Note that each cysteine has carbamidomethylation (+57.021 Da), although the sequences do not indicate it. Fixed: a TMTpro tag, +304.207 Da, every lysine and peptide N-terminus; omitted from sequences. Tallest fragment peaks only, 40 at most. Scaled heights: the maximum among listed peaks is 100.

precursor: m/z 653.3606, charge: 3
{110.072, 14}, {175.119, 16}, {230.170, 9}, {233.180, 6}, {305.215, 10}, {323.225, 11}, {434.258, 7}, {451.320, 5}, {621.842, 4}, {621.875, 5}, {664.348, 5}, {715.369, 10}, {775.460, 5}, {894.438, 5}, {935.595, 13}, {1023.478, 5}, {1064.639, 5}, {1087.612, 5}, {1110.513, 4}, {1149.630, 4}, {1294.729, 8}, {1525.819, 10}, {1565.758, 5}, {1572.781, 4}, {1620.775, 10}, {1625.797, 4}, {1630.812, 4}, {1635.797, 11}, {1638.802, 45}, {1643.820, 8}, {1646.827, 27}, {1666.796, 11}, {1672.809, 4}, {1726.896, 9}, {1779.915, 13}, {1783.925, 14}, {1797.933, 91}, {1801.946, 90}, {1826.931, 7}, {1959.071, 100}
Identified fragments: 175.119 is y_1 | 935.595 is y_5 | 1064.639 is y_6 | 1294.729 is y_8 | 434.258 is b_1 | 664.348 is b_3 | 894.438 is b_5 | 1023.478 is b_6 | 1110.513 is b_7 | 305.215 is whole tag
Peptide: ETETEESLQKR
Assignment confidence: 90%
Next best: -
PTMs: only the fixed ones; Molecular formula: C70[13C]14H142N18[15N]4O30; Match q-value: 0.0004; Protein: Guanylate kinase (GUK1, A0A9F2WJ46); Neutral mass: 1957.060 Da; Residues the ladder does not order: T2-E3, T4-E5, L8-K10

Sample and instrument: Taxon: Python bivittatus. The sample: material: heart ventricle tissue; mixed: pooled feeding timepoints (TMT multiplex). Protein cleavage by trypsin. Instrument | Q Exactive HF-X. These are deconvoluted peaks, so an ion of higher charge, the precursor included, can appear at its 1+ m/z.